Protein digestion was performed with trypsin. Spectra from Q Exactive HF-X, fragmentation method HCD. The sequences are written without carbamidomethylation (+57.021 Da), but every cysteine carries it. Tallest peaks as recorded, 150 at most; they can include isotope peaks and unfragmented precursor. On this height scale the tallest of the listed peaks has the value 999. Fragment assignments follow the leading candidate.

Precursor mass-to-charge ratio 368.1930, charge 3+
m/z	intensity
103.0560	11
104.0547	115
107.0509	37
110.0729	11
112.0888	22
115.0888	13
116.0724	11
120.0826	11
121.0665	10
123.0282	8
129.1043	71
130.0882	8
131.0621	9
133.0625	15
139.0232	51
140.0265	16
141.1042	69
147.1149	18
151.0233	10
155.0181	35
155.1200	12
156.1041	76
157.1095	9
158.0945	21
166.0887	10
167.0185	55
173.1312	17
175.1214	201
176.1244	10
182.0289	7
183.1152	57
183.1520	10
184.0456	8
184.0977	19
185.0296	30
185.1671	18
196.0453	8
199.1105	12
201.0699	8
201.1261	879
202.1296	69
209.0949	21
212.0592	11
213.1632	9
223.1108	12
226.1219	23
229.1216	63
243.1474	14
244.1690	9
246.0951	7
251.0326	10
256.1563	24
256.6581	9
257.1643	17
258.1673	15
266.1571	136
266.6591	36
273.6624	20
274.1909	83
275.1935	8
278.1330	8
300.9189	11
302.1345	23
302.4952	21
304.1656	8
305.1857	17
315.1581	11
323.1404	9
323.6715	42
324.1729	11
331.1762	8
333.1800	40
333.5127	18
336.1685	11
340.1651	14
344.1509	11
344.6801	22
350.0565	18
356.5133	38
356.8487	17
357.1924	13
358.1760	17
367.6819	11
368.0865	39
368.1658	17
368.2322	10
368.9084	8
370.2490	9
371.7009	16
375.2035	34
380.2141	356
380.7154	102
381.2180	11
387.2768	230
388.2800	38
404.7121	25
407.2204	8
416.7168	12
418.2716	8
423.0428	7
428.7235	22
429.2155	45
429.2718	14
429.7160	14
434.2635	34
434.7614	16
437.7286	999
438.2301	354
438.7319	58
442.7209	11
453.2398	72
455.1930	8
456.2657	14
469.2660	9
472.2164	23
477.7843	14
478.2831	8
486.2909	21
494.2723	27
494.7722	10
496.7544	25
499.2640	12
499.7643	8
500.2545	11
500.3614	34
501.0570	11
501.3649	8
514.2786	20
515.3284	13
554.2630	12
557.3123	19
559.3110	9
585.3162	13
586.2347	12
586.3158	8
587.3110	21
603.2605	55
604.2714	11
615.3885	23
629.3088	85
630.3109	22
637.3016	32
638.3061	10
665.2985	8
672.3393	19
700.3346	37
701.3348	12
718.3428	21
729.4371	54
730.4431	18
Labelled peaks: 175.12 (y1); 304.17 (y2); 375.20 (y3); 266.16 (y4++); 323.67 (y5++); 380.21 (y6++); 437.73 (y7++); 494.27 (y8++); 229.12 (b2); 344.15 (b3); 157.11 (y1-H2O); 158.09 (y1-NH3); 357.19 (y3-H2O); 358.18 (y3-NH3); 514.28 (y4-NH3); 629.31 (y5-NH3); 315.16 (y5-NH3++); 371.70 (y6-NH3++); 428.72 (y7-H2O++); 429.22 (y7-NH3++); 201.13 (a2); 456.27 (internal LDRA); 500.25 (internal DLDR); 112.09 (imm. R-NH3); 176.12 (y1 isotope); 202.13 (a2 isotope); 266.66 (y4++ isotope); 324.17 (y5++ isotope); 380.72 (y6++ isotope); 381.22 (y6++ 2nd isotope); 429.72 (y7-NH3++ isotope); 438.23 (y7++ isotope); 438.73 (y7++ 2nd isotope); 494.77 (y8++ isotope); 630.31 (y5-NH3 isotope)
Potential peptides: {"DIDLDRAER": "99%"}
Molecular formula: C44H75N15O18 | Calculated mass: 1101.5415 Da | Share of listed intensity explained: 59% | Bond coverage: 8 of 8 | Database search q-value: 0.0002 | Neutral mass: 1101.557 Da | Stretches of unproven order: none
Probable second peptide in the scan: MNKNDILVR (3+), giving 246.10 (b2); 274.19 (y2); 387.28 (y3); 500.36 (y4); 603.26 (b5); 615.39 (y5); 729.44 (y6)